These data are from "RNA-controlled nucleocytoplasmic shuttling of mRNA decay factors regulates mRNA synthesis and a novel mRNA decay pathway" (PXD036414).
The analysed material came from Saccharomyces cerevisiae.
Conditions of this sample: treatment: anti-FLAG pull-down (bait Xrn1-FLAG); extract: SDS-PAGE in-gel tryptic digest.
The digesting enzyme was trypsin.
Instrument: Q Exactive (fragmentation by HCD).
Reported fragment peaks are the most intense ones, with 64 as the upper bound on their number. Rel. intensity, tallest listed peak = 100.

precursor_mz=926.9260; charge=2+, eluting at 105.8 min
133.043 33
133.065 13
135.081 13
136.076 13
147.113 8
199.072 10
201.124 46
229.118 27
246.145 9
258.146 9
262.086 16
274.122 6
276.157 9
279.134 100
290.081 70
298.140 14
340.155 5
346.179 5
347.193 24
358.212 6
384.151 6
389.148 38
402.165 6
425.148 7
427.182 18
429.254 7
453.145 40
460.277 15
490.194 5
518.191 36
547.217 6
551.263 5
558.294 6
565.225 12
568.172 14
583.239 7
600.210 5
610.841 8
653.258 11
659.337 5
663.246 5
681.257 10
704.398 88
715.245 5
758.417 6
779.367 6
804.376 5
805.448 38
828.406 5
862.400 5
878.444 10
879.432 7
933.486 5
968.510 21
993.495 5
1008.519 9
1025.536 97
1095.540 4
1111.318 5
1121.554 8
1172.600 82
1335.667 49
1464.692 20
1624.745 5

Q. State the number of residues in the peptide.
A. 15 residues long.

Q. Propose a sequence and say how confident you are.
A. DIC(cam)EYFGYTPFLAEK (confident)

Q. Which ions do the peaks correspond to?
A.
imm. C(cam) 133.043
imm. Y 136.076
y1 147.113
a2 201.124
b2 229.118
y2-H2O 258.146
C(cam)E-CO internal 262.086
IC(cam) internal 274.122
y2 276.157
C(cam)E internal 290.081
TPF internal 346.179
y3 347.193
PFL internal 358.212
b3 389.148
PFLA internal 429.254
C(cam)EY internal 453.145
y4 460.277
a4 490.194
b4 518.191
PFLAE internal 558.294
C(cam)EYF internal 600.210
a5 653.258
y11-H2O 2+ 659.337
b5-H2O 663.246
b5 681.257
y6 704.398
y7 805.448
y8 968.510
y9 1025.536
y10 1172.600
y11 1335.667
y12 1464.692
y13 1624.745

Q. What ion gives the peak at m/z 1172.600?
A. You are looking at y10 at m/z 1172.600, which corresponds to the last 10 residues (FGYTPFLAEK), charge 1+.

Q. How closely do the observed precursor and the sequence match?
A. A theoretical m/z of 926.9267 puts the error at -0.8 ppm.

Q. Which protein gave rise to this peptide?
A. 25S rRNA (cytosine(2870)-C(5))-methyltransferase (NOP2, P40991), residues 234 to 248.

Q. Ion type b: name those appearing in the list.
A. b2, b3, b4 and b5.